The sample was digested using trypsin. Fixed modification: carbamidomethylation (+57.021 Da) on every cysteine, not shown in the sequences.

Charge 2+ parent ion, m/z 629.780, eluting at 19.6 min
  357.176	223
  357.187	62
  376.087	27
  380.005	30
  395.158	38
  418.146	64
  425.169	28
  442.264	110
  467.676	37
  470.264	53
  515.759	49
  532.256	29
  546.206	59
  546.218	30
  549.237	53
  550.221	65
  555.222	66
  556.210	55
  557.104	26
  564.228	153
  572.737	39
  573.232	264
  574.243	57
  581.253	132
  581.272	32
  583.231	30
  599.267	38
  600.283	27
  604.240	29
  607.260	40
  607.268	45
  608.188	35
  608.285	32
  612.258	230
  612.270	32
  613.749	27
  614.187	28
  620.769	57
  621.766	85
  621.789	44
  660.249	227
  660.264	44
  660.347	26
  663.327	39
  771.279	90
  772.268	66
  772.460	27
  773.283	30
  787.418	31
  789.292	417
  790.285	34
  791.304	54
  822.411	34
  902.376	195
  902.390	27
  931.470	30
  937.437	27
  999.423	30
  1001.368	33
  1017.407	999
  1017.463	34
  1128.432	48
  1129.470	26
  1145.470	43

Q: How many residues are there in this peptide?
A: 9 residues in total.

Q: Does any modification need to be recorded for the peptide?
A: Yes, the peptide carries phosphorylation on Y8.

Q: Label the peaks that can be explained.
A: y7 = 1017.407; y5 = 789.292; y8++ = 573.232; y4 = 660.249; b3 = 357.176; y6 = 902.376; y8-H2O++ = 564.228; a4 = 442.264; y5-H2O = 771.279; y5-NH3 = 772.268; y2 = 418.146; y3 = 546.206; precursor-H2O++ = 620.769; b4 = 470.264; y8-NH3 = 1128.432; y8 = 1145.470

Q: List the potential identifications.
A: LQDLENQY(ph)R
Probability: 0.99

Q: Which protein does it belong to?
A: Kinesin-like protein KIF1C (KIF1C, O43896), residues 647 to 655.

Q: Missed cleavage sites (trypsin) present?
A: None were missed.